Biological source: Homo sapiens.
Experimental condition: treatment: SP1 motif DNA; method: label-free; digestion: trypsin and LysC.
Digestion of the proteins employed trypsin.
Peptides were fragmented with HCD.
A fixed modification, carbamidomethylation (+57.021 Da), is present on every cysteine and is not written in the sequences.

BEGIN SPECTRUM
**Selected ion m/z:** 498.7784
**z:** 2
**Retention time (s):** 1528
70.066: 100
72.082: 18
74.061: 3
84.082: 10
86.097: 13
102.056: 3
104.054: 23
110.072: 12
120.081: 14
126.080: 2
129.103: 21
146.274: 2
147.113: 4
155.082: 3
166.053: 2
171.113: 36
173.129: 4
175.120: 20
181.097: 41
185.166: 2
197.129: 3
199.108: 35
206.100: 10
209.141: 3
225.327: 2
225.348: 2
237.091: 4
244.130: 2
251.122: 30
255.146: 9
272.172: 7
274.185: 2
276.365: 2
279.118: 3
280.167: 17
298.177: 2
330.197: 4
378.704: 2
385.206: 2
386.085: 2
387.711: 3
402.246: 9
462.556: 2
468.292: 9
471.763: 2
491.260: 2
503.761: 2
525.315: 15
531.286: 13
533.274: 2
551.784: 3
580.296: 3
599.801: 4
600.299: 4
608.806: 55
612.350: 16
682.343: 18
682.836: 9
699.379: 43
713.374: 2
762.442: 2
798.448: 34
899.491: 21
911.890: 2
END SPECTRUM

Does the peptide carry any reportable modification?
No, there is none to report.

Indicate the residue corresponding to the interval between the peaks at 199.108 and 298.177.
A residue mass of 99.068, that of valine (V), matches the observed gap of 99.069.

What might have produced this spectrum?
PTVSSGPVPR (99%)

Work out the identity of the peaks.
immonium P (70.07) | immonium V (72.08) | immonium T (74.06) | internal GP (155.08) | a2 (171.11) | y1 (175.12) | b2-18 (181.10) | internal PV (197.13) | b2 (199.11) | y2-17 (255.15) | y2 (272.17) | b3-18 (280.17) | b3 (298.18) | b4 (385.21) | y4 (468.29) | y5 (525.32) | y6 (612.35) | y7-17 (682.34) | y7 (699.38) | y8 (798.45) | y9 (899.49)

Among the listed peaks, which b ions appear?
b2, b3 and b4.

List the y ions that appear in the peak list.
y1, y2, y4, y5, y6, y7, y8 and y9.

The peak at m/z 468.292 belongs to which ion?
m/z 468.292 = y4; the last 4 residues (PVPR), charge 1+.

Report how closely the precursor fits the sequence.
Theory gives m/z 498.7773; the error is then +2.3 ppm.